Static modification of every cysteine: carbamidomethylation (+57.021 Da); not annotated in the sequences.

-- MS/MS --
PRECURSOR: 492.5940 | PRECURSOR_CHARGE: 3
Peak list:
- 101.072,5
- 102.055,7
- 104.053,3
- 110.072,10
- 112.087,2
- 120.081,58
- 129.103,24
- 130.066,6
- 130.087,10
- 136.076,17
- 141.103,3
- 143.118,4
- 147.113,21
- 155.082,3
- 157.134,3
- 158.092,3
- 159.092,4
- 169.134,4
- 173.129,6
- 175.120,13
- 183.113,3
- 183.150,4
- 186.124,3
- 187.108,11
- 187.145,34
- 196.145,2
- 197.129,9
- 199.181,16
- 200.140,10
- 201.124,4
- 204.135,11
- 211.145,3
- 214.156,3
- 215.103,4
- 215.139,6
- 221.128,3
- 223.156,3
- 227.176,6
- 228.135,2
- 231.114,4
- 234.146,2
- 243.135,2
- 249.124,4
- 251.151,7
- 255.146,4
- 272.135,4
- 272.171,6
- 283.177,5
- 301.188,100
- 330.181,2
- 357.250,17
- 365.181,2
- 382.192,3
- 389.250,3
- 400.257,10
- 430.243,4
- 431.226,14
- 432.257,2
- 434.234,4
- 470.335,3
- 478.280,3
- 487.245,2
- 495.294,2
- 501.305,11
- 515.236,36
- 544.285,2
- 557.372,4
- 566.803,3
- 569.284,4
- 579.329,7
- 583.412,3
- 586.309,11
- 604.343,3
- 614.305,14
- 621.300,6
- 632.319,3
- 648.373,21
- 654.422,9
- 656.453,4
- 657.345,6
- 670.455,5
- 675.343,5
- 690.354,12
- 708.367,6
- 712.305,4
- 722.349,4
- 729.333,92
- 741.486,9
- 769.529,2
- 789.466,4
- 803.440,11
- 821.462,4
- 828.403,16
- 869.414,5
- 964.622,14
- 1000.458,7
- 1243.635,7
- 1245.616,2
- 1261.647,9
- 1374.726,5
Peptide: RDWGVDVFTVPGK
ID confidence: 99%
PTMs: none | Molecular formula: C68H102N18O19 | Theoretical neutral mass: 1474.7569 Da | Precursor mass error: +2.2 ppm | Backbone bonds with an ion: 10 of 12 | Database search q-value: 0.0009 | Protein: Bifunctional ligase/repressor BirA (birA, P06709) | Organism: Escherichia coli | Neutral mass: 1474.760 Da | Cleavage: one end was not made by the enzyme
Ion assignments:
301.188	y3
729.333	b6
120.081	immonium F
515.236	b4
129.103	y1-18
147.113	y1
648.373	y6
828.403	b7
614.305	b5
204.135	y2
501.305	y5
586.309	a5
187.108	y2-17
130.087	y1-17
400.257	y4
197.129	int VP
173.129	int TV-28
283.177	y3-18
201.124	int TV
169.134	int VP-28
215.103	int VD
231.114	int FT-18
159.092	immonium W
712.305	b6-17
272.135	b2
249.124	int FT
183.113	int TV-18
221.128	int FT-28
155.082	int PG
186.124	y2-18
487.245	a4
112.087	immonium R-17

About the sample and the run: Species sampled: Trypanosoma brucei. The sample: material: cells; time: bloodstream form. The peptides result from digestion with trypsin. The peptides were measured on Q Exactive. Charge deconvolution was applied to those fragments whose charge was readable.